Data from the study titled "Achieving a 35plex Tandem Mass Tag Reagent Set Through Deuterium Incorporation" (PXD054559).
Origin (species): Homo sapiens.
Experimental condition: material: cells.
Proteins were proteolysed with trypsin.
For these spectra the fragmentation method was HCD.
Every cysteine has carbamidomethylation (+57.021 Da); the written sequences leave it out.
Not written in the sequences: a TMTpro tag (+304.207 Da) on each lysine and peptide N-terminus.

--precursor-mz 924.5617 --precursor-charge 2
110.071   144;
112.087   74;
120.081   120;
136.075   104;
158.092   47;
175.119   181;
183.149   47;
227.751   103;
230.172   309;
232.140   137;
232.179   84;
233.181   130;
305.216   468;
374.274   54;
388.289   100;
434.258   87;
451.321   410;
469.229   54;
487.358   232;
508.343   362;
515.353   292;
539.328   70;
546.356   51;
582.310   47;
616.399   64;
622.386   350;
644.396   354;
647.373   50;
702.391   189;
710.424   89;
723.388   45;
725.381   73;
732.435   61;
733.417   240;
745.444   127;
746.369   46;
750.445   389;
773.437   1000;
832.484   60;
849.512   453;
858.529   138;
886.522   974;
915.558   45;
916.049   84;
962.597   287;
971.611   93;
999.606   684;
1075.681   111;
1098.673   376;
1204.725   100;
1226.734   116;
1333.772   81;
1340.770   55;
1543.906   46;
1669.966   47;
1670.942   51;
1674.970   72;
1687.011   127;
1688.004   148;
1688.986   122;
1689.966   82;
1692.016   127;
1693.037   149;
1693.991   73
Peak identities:
y1 +K: 451.32
y2 +G: 508.34
y3 +N: 622.39
y4 +Q: 750.45
y5 +V: 849.51
y6 +I: 962.60
y7 +I: 1075.68
y8 +E: 1204.73
y9 +E: 1333.77
b2 +PI: 515.35
b3 +E: 644.40
b4 +E: 773.44
b5 +I: 886.52
b6 +I: 999.61
b7 +V: 1098.67
b8 +Q: 1226.73
b9 +N: 1340.77
y4-H2O: 732.44
y4-NH3: 733.42
y5-NH3: 832.48
a1: 374.27
a2: 487.36
a3: 616.40
a4: 745.44
a5: 858.53
a6: 971.61
p-H2O++: 915.56
p-NH3++: 916.05
whole tag: 305.22
Candidate peptides:
1. PIEEIIVQNGK | 0.99
Modified residues: only the fixed ones | Chemical formula: C71[13C]14H144N16[15N]4O24 | Theoretical neutral mass: 1847.1013 Da | Bond coverage: 9 of 10 | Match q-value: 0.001 | From protein: Rab GDP dissociation inhibitor beta (GDI2, P50395) | Location: 254-264 | Organism: Homo sapiens | Precursor neutral mass: 1847.109 Da